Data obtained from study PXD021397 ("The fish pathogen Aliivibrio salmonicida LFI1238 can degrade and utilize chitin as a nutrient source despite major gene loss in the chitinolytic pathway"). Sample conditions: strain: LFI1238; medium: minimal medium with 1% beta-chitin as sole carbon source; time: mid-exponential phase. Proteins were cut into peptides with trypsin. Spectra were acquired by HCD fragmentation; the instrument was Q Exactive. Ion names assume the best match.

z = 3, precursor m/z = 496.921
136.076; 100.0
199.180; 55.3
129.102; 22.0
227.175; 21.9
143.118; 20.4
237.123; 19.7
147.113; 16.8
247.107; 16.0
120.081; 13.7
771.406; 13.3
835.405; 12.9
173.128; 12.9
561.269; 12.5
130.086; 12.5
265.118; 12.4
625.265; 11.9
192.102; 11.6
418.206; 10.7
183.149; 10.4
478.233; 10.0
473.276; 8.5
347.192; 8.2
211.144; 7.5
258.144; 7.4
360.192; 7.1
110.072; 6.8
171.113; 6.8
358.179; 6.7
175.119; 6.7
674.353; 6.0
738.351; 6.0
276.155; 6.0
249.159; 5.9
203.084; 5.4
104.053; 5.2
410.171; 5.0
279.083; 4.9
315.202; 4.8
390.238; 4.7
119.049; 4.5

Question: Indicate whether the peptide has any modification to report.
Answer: Yes. Mods: oxidation on M8.

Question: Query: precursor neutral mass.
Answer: The value is 1487.741 Da, the product of (m/z − 1.00728) and 3.

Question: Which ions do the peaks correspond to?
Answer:
147.113,y1
276.155,y2
347.192,y3
478.233,y4
625.265,y5
738.351,y6
835.405,y7
418.206,y7++
227.175,b2
390.238,b3
129.102,y1-H2O
130.086,y1-NH3
258.144,y2-H2O
561.269,y5-CH4SO
674.353,y6-CH4SO
771.406,y7-CH4SO
473.276,b4-H2O
199.180,a2
183.149,int PL-CO
203.084,int MA
211.144,int PL
237.123,int YT-CO
247.107,int YT-H2O
265.118,int YT
279.083,int M(ox)M
358.179,int PLM(ox)
104.053,imm M
136.076,imm Y

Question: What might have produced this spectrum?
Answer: LIYTYPLM(ox)MAEK - probable, 95%

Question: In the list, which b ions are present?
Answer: b2 and b3.